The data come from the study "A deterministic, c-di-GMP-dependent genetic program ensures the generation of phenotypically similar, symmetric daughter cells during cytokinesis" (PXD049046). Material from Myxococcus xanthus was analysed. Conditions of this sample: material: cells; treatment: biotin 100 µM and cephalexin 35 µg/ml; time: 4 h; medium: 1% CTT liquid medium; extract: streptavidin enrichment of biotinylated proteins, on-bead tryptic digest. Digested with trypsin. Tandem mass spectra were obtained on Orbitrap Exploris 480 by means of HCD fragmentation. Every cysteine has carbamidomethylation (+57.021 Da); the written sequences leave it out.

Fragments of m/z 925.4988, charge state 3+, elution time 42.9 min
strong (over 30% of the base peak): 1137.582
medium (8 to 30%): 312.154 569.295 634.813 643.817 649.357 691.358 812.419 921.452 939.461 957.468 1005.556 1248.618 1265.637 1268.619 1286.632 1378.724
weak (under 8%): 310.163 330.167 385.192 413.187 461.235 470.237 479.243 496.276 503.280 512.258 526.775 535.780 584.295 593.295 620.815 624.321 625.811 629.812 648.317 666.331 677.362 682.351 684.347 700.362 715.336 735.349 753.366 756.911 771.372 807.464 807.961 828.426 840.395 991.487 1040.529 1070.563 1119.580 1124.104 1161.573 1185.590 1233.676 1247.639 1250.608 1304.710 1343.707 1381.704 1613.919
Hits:
1) QMGLVADIFDAPVLADLPGQAAIGHVR [0.60]
2) other [0.40]
Precursor neutral mass: 2773.475 Da
What each peak is: b4-NH3 = 413.187 | y10++ = 503.280 | b5-NH3 = 512.258 | b7 = 715.336 | y16++ = 807.464 | y16++ isotope = 807.961 | b8 = 828.426 | b9-H2O = 957.468 | y10 = 1005.556 | b11 = 1161.573 | y12 = 1233.676 | y13 = 1304.710 | y16 = 1613.919